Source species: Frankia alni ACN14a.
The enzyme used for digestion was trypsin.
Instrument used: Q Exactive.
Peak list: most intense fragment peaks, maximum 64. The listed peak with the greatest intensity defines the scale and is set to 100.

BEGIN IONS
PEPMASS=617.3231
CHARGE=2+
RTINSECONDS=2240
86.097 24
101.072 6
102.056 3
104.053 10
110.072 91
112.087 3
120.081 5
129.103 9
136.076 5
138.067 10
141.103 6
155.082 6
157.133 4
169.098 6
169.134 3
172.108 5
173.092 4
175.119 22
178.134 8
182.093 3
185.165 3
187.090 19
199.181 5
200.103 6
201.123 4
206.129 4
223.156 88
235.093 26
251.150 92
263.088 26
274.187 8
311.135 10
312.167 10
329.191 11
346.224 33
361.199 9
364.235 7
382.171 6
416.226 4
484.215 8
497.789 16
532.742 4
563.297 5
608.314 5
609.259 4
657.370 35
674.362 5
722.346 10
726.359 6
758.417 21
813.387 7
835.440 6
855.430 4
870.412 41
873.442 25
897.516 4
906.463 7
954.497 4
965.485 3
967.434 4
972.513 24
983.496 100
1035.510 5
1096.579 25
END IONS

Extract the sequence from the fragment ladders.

At charge 2+, a precursor m/z of 617.3231 gives a neutral mass of 1232.632 Da.

y ladder, starting at 19.018 for water plus a proton, read from the C-terminus:
y1 175.119: +156.101 = R
y3 329.191: +154.072 = a mass that would fit G + P
y4 416.226: +87.035 = S
y5 563.297: +147.071 = F
y6 726.359: +163.062 = Y
y7 813.387: +87.028 = S
y8 870.412: +57.025 = G
y9 983.496: +113.084 = L/I
y10 1096.579: +113.083 = L/I
End of the y ladder to MH+: 137.06 = H

We read the b series from the N-terminus, starting from a proton (1.007):
b2 251.150: +250.143 = a mass that would fit H + L/I
b3 364.235: +113.085 = L/I

That gives HLLGSYFS[154.072]R; these steps do not settle the rest. Any L could be I.

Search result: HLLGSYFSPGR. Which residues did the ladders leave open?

Gap 154.072 -> PG (154.074)
The whole peptide comes to 1232.630 Da, against 1232.632 measured.

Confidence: 0.99
Peak identities: y9 983.496, b2 251.150, imm(H) 110.072, a2 223.156, y8 870.412, b3-H2O 346.224, y10 1096.579, imm(L/I) 86.097, y1 175.119, y3 329.191, y3-NH3 312.167, b3 364.235, y7 813.387, internal-PG 155.082, y6 726.359, p-H2O 2+ 608.314, imm(F) 120.081, y5 563.297, imm(Y) 136.076, y4 416.226, imm(R-NH3) 112.087, y9-H2O 965.485